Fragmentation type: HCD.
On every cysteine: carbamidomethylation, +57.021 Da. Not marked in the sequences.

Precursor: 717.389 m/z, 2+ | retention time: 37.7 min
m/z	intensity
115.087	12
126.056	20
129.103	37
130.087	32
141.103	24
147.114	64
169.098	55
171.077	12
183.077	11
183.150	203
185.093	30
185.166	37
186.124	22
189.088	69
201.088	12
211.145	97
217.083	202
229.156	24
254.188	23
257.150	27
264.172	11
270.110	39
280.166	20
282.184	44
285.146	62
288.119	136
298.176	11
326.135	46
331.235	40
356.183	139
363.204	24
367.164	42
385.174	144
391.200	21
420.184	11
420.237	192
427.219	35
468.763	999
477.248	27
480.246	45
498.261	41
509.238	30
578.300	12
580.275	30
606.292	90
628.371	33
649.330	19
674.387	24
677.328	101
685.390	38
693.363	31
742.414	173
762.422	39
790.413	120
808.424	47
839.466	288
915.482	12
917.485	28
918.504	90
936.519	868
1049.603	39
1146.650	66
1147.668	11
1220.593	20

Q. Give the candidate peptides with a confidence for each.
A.
1. SEAPLPPGGPAEAIK, confident

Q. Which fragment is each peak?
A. y1 +K = 147.114 | y3 +AI = 331.235 | y6 +PAE = 628.371 | y7 +G = 685.390 | y8 +G = 742.414 | y9 +P = 839.466 | y9(2+) = 420.237 | y10 +P = 936.519 | y10(2+) = 468.763 | y11 +L = 1049.603 | y12 +P = 1146.650 | b2 +SE = 217.083 | b3 +A = 288.119 | b4 +P = 385.174 | b5 +L = 498.261 | y1-18 = 129.103 | y1-17 = 130.087 | y10-18 = 918.504 | b3-18 = 270.110 | b4-18 = 367.164 | b5-18 = 480.246 | a2 = 189.088 | int. AP-28 = 141.103 | int. AP = 169.098 | int. EA-18 = 183.077 | int. PL-28 = 183.150 | int. EA = 201.088 | int. PL = 211.145 | int. APL = 282.184 | int. PPGGPA = 477.248 | int. PGGPAE = 509.238